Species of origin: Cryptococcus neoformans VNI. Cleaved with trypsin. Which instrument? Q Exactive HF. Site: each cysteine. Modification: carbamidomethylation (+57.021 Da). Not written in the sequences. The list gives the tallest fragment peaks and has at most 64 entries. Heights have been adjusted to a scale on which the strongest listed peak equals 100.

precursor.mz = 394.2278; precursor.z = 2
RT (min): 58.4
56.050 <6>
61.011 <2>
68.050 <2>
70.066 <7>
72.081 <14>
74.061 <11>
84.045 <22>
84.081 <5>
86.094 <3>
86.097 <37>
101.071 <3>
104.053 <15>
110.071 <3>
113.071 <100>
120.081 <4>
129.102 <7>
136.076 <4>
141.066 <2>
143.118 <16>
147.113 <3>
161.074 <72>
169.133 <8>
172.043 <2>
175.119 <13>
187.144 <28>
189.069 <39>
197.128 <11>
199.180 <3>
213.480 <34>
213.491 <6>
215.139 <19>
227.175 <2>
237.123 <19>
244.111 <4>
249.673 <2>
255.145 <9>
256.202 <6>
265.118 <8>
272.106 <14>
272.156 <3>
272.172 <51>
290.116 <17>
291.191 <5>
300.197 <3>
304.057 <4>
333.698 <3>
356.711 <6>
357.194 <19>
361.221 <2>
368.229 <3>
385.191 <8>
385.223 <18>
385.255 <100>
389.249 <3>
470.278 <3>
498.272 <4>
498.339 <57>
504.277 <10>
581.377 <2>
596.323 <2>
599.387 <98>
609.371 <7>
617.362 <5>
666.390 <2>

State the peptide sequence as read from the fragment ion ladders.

The precursor has m/z 394.2278 and charge 2+, which gives a neutral mass of 786.441 Da.

We read the y series from the C-terminus, starting from water plus a proton (19.018):
y1 175.119: +156.101 = R
y2 272.172: +97.053 = P
y3 385.255: +113.083 = L/I
y4 498.339: +113.084 = L/I
y5 599.387: +101.048 = T
Final y -> MH+: 188.06 = perhaps G + M, or S + T (order unknown)

b series | from N-terminus | start H+ (1.007):
b2 189.069: +188.062 = perhaps G + M, or S + T (order unknown)
b3 290.116: +101.047 = T

Combined: [gap 188.062]TLLPR. These steps give only the mass of each gap. Read L as L or I.

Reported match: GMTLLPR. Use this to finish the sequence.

188.062 = GM (calculated 188.062)
Whole peptide: calculated 786.442 Da, measured 786.441.

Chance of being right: 0.99
Labelled peaks: y1 at 175.119, y2 at 272.172, y3 at 385.255, y4 at 498.339, y4^2 at 249.673, y5 at 599.387, y5^2 at 300.197, b2 at 189.069, b3 at 290.116, y2-NH3 at 255.145, y3-NH3 at 368.229, y5-H2O at 581.377, y5-H2O^2 at 291.191, y6-H2O^2 at 356.711, b3-H2O at 272.106, b4-H2O at 385.191, b5-H2O at 498.272, a2 at 161.074, parent-H2O^2 at 385.223, int. TL-CO at 187.144, int. TL-H2O at 197.128, int. LL-CO at 199.180, int. TL at 215.139, int. LL at 227.175, imm(P) at 70.066, imm(T) at 74.061, imm(L/I) at 86.097, imm(M) at 104.053